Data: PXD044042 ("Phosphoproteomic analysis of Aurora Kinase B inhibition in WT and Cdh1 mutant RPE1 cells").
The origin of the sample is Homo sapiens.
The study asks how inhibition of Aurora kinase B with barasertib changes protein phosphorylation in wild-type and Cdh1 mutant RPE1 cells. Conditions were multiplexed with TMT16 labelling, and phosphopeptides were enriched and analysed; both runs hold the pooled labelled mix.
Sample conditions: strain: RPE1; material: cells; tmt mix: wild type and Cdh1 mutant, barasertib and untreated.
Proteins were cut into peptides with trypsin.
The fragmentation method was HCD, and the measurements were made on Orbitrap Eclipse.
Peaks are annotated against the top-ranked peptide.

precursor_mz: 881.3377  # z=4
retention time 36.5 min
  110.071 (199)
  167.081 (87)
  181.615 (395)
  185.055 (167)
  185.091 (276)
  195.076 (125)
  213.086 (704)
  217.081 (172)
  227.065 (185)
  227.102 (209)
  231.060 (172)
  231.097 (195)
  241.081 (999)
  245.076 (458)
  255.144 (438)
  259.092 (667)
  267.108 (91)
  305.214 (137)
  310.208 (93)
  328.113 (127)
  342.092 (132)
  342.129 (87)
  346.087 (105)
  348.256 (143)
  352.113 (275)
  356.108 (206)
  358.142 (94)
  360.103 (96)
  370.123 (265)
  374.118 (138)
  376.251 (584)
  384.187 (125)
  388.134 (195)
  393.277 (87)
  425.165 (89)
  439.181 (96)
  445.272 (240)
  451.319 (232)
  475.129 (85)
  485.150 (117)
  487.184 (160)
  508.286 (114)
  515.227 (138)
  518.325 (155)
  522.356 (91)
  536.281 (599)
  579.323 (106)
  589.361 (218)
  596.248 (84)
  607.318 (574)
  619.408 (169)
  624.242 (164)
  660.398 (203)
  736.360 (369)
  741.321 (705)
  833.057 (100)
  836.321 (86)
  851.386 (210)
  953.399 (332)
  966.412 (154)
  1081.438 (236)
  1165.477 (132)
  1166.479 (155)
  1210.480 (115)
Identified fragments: 255.144 is y(2) +HV, 384.187 is y(3) +E, 515.227 is y(4) +M, 741.321 is y(6) +PE, 953.399 is y(8) +PD, 1165.477 is y(10) +PD, 376.251 is b(1) +(+304.21)-A, 536.281 is b(2) +C(+57.02), 607.318 is b(3) +A, 736.360 is b(4) +E, 851.386 is b(5) +D, 966.412 is b(6) +D, 1081.438 is b(7) +D, 1210.480 is b(8) +E, 348.256 is a(1), 508.286 is a(2), 579.323 is a(3), 328.113 is internal DPD, 342.092 is internal EDD-H2O, 342.129 is internal EPD, 346.087 is internal DDD, 356.108 is internal DEE-H2O, 358.142 is internal PEM, 360.103 is internal EDD, 370.123 is internal EEE-H2O, 374.118 is internal DEE, 388.134 is internal EEE, 425.165 is internal PDPD, 439.181 is internal EPDP, 475.129 is internal EDDD, 487.184 is internal PEME, 624.242 is internal PEMEH, 110.071 is H immonium, 305.214 is cleaved tag, 1166.479 is y(10) 13C
Call: (+304.21)-AC(+57.02)AEDDDEEDEEEEEEEPDPDPEMEHV (99%)
Theoretical neutral mass: 3521.3215 Da
Mass error: +0.1 ppm
Cleavages seen: 14 of 26
Organism: Homo sapiens
Precursor neutral mass: 3521.322 Da
Order not fixed by the main ion series: E9-E17, P18-D19, P20-D21, P22-E23, H26-V27